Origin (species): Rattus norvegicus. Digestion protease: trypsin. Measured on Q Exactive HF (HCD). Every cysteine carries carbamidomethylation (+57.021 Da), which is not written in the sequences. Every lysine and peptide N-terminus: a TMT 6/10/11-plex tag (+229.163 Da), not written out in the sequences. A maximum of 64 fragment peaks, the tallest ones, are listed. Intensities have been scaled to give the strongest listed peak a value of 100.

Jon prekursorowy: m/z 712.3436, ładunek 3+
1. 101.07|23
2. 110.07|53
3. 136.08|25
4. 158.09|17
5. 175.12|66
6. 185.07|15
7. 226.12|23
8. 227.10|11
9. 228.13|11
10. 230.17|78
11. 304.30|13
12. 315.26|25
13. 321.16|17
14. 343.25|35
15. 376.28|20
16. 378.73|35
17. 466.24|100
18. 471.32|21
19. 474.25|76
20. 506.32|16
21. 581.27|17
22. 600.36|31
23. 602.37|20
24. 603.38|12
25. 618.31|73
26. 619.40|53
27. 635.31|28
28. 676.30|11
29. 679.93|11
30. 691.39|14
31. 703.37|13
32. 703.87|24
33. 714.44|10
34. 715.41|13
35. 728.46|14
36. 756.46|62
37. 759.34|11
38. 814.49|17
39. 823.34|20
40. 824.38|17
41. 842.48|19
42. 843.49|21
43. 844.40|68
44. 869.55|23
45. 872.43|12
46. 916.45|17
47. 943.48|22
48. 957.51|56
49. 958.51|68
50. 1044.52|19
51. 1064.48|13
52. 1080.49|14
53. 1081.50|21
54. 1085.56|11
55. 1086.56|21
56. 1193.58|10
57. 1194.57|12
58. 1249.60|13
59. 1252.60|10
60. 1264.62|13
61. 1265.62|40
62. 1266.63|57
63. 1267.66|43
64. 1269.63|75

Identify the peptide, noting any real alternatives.
AMADPEVQQIM[Oxidation]SDPAMR (prob. 0.99)

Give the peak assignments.
y1+ (175.12), y4+ (474.25), y6+ (676.30), y7+ (823.34), y9+ (1064.48), y13++ (759.34), b4+ (618.31), b6+ (844.40), b7+ (943.48), y1-NH3+ (158.09), y8-CH4SO+ (872.43), immonium Q (101.07), cleaved tag (230.17)

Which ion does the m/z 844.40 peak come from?
The ion b6+ gives the peak at m/z 844.40; it corresponds to the first 6 residues (AMADPE), charge 1+.